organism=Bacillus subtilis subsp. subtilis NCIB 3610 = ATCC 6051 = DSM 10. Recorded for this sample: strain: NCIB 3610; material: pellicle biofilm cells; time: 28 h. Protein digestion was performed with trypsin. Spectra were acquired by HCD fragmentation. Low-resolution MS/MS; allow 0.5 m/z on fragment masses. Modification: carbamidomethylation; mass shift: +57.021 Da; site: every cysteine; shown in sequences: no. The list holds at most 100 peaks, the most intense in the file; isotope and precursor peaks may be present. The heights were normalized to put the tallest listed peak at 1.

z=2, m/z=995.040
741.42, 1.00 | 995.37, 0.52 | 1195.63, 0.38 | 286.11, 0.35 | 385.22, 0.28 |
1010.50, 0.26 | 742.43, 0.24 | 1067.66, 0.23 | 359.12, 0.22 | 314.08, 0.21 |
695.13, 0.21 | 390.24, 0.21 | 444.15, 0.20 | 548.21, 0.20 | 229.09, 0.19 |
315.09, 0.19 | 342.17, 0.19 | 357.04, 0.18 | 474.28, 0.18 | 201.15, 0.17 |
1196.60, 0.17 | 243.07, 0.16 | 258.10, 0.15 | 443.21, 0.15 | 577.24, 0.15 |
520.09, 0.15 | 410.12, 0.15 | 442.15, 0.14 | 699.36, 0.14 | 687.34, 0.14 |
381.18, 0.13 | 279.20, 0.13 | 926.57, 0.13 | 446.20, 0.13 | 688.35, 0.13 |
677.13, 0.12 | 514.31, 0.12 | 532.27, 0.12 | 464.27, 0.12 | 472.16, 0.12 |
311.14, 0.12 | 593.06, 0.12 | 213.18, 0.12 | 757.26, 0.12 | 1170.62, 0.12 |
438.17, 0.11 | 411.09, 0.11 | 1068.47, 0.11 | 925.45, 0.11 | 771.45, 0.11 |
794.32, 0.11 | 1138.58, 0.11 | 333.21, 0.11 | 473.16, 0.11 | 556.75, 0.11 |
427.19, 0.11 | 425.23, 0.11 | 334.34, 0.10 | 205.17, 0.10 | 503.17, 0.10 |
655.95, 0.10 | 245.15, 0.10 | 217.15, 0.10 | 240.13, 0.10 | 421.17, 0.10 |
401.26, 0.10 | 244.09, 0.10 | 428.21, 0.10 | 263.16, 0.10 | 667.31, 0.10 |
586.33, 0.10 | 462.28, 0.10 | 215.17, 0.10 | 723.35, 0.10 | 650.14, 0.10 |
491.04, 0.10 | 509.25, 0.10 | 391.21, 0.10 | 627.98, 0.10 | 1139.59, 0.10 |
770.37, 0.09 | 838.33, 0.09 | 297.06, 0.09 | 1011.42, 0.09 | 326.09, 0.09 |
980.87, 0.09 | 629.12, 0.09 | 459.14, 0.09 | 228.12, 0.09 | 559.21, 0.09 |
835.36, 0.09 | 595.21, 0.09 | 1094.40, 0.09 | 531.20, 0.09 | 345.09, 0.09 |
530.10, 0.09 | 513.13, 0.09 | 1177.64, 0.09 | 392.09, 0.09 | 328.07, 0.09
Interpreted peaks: y4 (474.28); y7 +PGL (741.42); y10 +PGD (1010.50); y11 +G (1067.66); y12 +A (1138.58); y13 +G (1195.63); b3 +N[Deamidated]GI (286.11); b4 +V (385.22); b5 +Y (548.21); b7 +FV (794.32); y13-H2O (1177.64); b5-NH3 (531.20); a3 (258.10); a6 (667.31); y7 13C (742.43); y10 13C (1011.42); y11 13C (1068.47); y12 13C (1139.59); y13 13C (1196.60)
Matches:
1. N[Deamidated]GIVYFVGAGPGDPGLLTIK (secure, 98%)
Calculated mass: 1988.0619 Da | Intensity explained: 29% | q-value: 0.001 | Species: Bacillus subtilis | Observed mass: 1988.065 Da | Residues the ladder does not order: N1-I3, F6-V7, P11-D13, P14-L16, L17-K20